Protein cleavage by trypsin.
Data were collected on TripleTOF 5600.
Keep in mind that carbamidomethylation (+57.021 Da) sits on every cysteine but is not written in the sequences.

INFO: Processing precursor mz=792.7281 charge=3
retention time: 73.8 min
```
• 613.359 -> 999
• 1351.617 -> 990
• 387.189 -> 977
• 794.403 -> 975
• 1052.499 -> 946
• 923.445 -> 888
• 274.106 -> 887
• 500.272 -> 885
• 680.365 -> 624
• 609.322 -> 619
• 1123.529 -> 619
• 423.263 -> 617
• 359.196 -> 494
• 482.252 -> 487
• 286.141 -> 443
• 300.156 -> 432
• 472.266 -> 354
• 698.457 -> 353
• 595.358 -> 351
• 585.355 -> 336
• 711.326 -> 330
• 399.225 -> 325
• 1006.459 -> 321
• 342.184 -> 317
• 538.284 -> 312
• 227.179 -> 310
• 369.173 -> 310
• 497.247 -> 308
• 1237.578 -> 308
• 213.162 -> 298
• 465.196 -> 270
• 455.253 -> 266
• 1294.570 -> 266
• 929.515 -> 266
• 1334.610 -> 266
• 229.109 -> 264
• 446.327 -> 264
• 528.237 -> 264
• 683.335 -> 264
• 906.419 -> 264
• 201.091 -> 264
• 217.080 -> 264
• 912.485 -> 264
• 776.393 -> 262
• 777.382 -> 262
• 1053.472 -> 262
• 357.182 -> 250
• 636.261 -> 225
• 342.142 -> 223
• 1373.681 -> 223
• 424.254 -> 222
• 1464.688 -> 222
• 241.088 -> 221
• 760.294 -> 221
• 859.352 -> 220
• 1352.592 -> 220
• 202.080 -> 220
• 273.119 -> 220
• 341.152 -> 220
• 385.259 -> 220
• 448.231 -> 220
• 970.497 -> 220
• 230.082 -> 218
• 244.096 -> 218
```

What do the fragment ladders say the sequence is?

In neutral form, the 3+ precursor at m/z 792.7281 has a mass of 2375.162 Da.

y ladder (C-terminus first), start = water + proton (19.018):
y ion 423.263: +404.245 = a gap, left open
y ion 538.284: +115.021 = D
y ion 609.322: +71.038 = A
y ion 680.365: +71.043 = A
y ion 794.403: +114.038 = N
y ion 923.445: +129.042 = E
y ion 1052.499: +129.054 = E
y ion 1123.529: +71.030 = A
y ion 1237.578: +114.049 = N
y ion 1351.617: +114.039 = perhaps N, or G + G
y ion 1464.688: +113.071 = L/I
MH+ exceeds the last y ion by 911.48, corresponding to a gap, left open

We read the b series from the N-terminus, starting from a proton (1.007):
b2 217.080: +216.073 = a gap that may be D + T, or E + S (this step gives no order)
b3 274.106: +57.026 = G
b4 387.189: +113.083 = L/I
b5 500.272: +113.083 = L/I
b6 613.359: +113.087 = L/I

Joining the ladders at b 613.359 and y 1464.688: 299.13 = a gap, left open

Result: <gap 216.073>GLLL<gap 299.13>L<gap 114.039>NAEENAAD<gap 404.245>, incomplete where a mass is shown. Each L may be isoleucine.

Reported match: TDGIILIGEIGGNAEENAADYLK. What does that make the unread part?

- TD: calculated 216.075, observed 216.073
- IGE: calculated 299.148, observed 299.13
- GG: calculated 114.043, observed 114.039
- YLK: calculated 404.242, observed 404.245
Whole peptide: calculated 2375.186 Da, measured 2375.162.

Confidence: fairly high, 90%
Annotated peaks:
613.359 → b6
1351.617 → y13
387.189 → b4
794.403 → y7
1052.499 → y9
923.445 → y8
274.106 → b3
500.272 → b5
680.365 → y6
609.322 → y5
1123.529 → y10
423.263 → y3
359.196 → a4
482.252 → b5-H2O
286.141 → internal DGI
300.156 → internal IGE
399.225 → internal DGII
538.284 → y4
369.173 → b4-H2O
1237.578 → y11
1294.570 → y12
1334.610 → y13-NH3
906.419 → y8-NH3
217.080 → b2
776.393 → y7-H2O
777.382 → y7-NH3
1464.688 → y14
244.096 → internal EN